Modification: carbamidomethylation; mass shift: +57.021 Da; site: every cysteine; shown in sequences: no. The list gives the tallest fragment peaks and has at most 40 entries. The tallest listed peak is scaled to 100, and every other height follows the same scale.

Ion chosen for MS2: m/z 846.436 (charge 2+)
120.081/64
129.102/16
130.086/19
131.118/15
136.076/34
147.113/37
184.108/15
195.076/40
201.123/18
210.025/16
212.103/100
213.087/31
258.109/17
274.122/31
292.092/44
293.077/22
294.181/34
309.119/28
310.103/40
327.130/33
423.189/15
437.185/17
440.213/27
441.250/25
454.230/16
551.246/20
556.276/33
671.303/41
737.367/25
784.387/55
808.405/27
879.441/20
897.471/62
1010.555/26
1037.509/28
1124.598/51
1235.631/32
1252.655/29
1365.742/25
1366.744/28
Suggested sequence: NPDLQNLLLDDFFK
Conf.: 99%
Mods: none
Formula: C78H118N18O24
Calculated monoisotopic mass: 1690.8566 Da
Intensity explained: 75%
Backbone bonds with an ion: 12 of 13
From protein: 6-phosphogluconate dehydrogenase, decarboxylating (PLOB_00028950, A0ABN8NX24)
Neutral mass: 1690.857 Da
Peak assignments:
120.081/64 imm F
129.102/16 y1-H2O
130.086/19 y1-NH3
131.118/15 n/a
136.076/34 n/a
147.113/37 y1
184.108/15 a2
195.076/40 b2-NH3
201.123/18 n/a
210.025/16 n/a
212.103/100 b2
213.087/31 internal-PD
258.109/17 n/a
274.122/31 n/a
292.092/44 n/a
293.077/22 n/a
294.181/34 y2
309.119/28 b3-H2O
310.103/40 b3-NH3
327.130/33 b3
423.189/15 b4-NH3
437.185/17 n/a
440.213/27 b4
441.250/25 y3
454.230/16 internal-PDLQ
551.246/20 b5-NH3
556.276/33 y4
671.303/41 y5
737.367/25 n/a
784.387/55 y6
808.405/27 n/a
879.441/20 n/a
897.471/62 y7
1010.555/26 y8
1037.509/28 n/a
1124.598/51 y9
1235.631/32 y10-NH3
1252.655/29 y10
1365.742/25 y11
1366.744/28 y11 isotope
Looks chimeric with: LCYVALDFEQEMGTAASSSSLEK (3+), giving b2 274.122, b3 437.185, y7 737.367, y8 808.405, y9 879.441, y11 1037.509

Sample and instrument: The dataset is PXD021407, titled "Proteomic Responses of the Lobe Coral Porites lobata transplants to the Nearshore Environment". Derived from Porites lobata. Recorded for this sample: material: coral fragment; extract: host S9 post-mitochondrial protein fraction, tryptic digest. The proteins were cleaved with trypsin. The instrument in this experiment was Q Exactive; ions were fragmented by HCD.